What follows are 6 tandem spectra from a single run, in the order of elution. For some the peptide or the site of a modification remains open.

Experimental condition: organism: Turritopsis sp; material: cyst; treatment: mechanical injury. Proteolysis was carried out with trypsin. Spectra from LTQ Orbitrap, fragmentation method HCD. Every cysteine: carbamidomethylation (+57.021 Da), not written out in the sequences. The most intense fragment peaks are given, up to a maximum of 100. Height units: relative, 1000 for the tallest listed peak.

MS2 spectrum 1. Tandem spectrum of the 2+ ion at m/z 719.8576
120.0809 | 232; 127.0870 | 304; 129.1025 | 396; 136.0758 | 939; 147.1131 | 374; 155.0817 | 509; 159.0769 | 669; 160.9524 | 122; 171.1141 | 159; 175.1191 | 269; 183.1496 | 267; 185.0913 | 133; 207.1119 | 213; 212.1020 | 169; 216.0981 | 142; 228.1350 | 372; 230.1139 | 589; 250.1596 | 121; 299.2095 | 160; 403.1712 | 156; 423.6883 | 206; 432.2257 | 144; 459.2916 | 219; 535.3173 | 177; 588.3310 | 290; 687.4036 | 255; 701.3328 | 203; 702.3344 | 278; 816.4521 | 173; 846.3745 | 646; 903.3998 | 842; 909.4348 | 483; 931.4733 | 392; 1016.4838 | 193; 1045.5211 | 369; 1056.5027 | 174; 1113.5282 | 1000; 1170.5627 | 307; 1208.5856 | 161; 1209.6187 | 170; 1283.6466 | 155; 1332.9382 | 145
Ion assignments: 147.1131 is y(1) +K, 459.2916 is y(4) +AQL, 588.3310 is y(5) +E, 687.4036 is y(6) +V, 816.4521 is y(7) +E, 931.4733 is y(8) +D, 1045.5211 is y(9) +N, 1208.5856 is y(10) +Y, 159.0769 is b(2) +TG, 230.1139 is b(3) +A, 129.1025 is y(1)-H2O, 212.1020 is b(3)-H2O, 136.0758 is Y immonium
First choice: TGAYNDEVEAQLK selected as M+1
Confidence in the match: probable
Elemental formula: C61H96N16O24; Intensity explained: 38%; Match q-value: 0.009

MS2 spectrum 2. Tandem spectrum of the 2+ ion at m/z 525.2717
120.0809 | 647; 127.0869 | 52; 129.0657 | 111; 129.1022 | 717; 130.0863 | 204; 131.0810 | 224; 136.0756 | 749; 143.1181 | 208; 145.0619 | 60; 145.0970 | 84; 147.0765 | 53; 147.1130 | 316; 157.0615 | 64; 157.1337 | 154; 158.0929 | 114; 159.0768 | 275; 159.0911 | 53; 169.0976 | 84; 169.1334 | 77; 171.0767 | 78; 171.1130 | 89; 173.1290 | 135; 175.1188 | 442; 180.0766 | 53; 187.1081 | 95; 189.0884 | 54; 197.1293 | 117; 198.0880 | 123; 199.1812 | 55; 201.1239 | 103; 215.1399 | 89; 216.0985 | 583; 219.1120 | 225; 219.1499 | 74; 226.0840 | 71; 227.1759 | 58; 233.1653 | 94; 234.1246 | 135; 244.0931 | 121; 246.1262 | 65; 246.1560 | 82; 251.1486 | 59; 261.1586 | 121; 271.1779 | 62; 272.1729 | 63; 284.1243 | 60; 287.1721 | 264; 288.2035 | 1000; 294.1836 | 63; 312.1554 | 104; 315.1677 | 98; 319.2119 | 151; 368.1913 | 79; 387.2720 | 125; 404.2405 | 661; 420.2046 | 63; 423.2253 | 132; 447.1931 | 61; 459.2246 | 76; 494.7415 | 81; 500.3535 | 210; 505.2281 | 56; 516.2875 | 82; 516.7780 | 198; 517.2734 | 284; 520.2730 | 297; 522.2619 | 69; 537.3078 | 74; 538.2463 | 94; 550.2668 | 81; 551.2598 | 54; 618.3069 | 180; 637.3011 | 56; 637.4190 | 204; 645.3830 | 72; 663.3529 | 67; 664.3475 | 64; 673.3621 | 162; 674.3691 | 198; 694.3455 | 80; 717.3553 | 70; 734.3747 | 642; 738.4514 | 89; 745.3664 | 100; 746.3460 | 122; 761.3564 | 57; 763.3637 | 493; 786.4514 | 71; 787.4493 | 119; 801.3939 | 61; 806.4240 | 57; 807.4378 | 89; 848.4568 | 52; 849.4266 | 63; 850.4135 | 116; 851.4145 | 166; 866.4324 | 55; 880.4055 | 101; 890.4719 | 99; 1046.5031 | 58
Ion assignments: 147.1130 is y(1) +K, 294.1836 is y(2) +F, 423.2253 is y(3) +E, 520.2730 is y(4) +P, 734.3747 is y(6) +VD, 890.4719 is y(8) +GV, 159.0768 is b(2) +AS, 216.0985 is b(3) +G, 315.1677 is b(4) +V, 129.1022 is y(1)-H2O, 130.0863 is y(1)-NH3, 198.0880 is b(3)-H2O, 131.0810 is a(2), 287.1721 is a(4), 312.1554 is int. VDP, 120.0809 is F immonium
First choice: ASGVVDPEFK selected as M+1
Confidence in the match: secure
Elemental formula: C47H73N11O16; Intensity explained: 30%

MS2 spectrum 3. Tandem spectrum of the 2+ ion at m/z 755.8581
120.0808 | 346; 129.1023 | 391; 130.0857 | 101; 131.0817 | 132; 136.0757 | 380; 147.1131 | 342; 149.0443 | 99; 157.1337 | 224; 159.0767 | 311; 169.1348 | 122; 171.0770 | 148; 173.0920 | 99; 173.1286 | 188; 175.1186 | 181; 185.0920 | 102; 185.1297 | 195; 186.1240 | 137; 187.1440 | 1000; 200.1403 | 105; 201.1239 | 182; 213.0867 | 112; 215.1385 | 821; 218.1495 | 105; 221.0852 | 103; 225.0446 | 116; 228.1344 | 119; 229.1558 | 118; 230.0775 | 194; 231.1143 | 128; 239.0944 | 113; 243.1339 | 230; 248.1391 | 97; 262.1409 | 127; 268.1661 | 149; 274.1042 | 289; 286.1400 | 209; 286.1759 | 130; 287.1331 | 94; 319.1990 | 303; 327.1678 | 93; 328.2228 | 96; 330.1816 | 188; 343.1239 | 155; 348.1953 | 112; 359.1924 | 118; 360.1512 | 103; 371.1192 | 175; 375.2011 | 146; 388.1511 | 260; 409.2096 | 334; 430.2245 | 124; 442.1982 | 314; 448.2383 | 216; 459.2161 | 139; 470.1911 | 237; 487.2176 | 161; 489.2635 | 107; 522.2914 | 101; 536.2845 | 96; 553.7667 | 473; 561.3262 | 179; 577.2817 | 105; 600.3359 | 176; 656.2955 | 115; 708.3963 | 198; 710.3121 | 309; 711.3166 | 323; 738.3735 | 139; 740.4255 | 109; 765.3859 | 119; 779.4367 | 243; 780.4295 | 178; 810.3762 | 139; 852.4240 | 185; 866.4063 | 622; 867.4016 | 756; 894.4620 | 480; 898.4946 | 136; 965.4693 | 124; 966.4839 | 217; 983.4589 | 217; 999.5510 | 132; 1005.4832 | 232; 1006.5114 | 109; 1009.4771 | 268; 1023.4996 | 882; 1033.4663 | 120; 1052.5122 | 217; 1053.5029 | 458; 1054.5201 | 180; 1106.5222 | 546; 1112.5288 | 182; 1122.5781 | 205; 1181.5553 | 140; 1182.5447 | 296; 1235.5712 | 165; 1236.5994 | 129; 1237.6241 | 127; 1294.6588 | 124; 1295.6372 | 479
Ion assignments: 147.1131 is y(1) +K, 218.1495 is y(2) +A, 319.1990 is y(3) +T, 448.2383 is y(4) +E, 561.3262 is y(5) +L, 708.3963 is y(6) +F, 779.4367 is y(7) +A, 894.4620 is y(8) +D, 1023.4996 is y(9) +E, 1122.5781 is y(10) +V, 1236.5994 is y(11) +N, 159.0767 is b(2) +TG, 274.1042 is b(3) +D, 388.1511 is b(4) +N, 487.2176 is b(5) +V, 129.1023 is y(1)-H2O, 130.0857 is y(1)-NH3, 200.1403 is y(2)-H2O, 201.1239 is y(2)-NH3, 430.2245 is y(4)-H2O, 1005.4832 is y(9)-H2O, 371.1192 is b(4)-NH3, 470.1911 is b(5)-NH3, 131.0817 is a(2), 360.1512 is a(4), 120.0808 is F immonium
First choice: TGDNVEDAFLETAK selected as M+1
Confidence in the match: secure
Elemental formula: C64H100N16O26; Intensity explained: 29%; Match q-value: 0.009

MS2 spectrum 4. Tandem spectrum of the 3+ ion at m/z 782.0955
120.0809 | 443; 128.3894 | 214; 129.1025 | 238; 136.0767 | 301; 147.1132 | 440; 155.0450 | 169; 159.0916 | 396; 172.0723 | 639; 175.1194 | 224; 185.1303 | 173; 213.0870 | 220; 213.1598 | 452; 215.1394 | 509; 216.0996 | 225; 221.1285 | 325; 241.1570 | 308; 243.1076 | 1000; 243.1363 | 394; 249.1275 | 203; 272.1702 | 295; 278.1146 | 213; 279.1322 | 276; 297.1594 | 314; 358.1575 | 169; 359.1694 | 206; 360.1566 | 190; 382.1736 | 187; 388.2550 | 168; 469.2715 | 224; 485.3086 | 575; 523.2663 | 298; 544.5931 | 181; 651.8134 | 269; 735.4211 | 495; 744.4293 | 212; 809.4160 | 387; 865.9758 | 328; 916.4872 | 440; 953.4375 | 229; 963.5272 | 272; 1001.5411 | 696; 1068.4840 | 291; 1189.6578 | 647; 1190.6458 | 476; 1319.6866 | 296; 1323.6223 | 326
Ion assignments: 147.1132 is y(1) +K, 388.2550 is y(4) +AGI, 485.3086 is y(5) +P, 1189.6578 is y(11), 809.4160 is y(15)^2, 865.9758 is y(16)^2 +L, 916.4872 is y(17)^2 +T, 1001.5411 is y(19)^2 +GL, 172.0723 is b(2) +GN, 243.1076 is b(3) +A, 129.1025 is y(1)-H2O, 155.0450 is b(2)-NH3, 382.1736 is b(5)-NH3, 120.0809 is F immonium
First choice: GNAVGLTLGFSHPVEHELPAGIK selected as M+1
Confidence in the match: probable
Elemental formula: C106H167N29O31; Intensity explained: 41%; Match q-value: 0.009

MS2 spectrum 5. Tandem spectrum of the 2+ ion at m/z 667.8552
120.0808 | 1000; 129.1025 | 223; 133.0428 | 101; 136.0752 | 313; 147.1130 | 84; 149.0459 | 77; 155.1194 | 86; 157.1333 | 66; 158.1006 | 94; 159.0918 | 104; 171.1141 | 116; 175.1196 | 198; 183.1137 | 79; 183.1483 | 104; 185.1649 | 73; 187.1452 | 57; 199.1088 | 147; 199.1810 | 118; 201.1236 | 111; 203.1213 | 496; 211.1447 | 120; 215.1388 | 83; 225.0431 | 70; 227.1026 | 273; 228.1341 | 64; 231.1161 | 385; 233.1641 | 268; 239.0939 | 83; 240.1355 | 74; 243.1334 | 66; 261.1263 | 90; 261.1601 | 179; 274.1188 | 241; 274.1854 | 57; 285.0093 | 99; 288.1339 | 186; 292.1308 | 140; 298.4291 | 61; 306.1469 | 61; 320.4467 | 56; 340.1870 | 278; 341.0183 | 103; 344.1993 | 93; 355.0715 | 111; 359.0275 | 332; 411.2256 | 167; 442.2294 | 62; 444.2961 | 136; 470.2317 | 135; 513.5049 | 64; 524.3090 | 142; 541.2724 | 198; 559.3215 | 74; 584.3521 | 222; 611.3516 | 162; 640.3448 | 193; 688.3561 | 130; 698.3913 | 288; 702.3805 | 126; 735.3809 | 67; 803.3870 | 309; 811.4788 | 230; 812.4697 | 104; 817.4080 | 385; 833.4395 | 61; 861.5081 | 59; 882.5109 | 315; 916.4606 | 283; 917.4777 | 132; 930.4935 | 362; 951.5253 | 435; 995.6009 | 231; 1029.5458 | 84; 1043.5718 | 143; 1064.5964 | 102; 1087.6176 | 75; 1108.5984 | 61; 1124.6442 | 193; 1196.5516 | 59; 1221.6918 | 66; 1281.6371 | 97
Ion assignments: no assignments
First choice: none found

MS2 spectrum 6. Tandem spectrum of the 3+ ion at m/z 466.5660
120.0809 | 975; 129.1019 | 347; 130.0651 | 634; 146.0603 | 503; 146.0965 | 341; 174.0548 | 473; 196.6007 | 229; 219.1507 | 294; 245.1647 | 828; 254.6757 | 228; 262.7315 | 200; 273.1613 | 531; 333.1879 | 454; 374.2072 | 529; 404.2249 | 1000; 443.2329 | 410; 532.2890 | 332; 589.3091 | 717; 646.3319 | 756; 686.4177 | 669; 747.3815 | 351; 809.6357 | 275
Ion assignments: 404.2249 is y(4), 120.0809 is F immonium
First choice: FDTGN[Deamidated]LVM[Oxidation]VTAGR
Confidence in the match: outside chance
Not ruled out: FDTGNLVM[Oxidation]VTAGR selected as M+1, outside chance
Either deamidation, or the instrument picked a heavier isotope.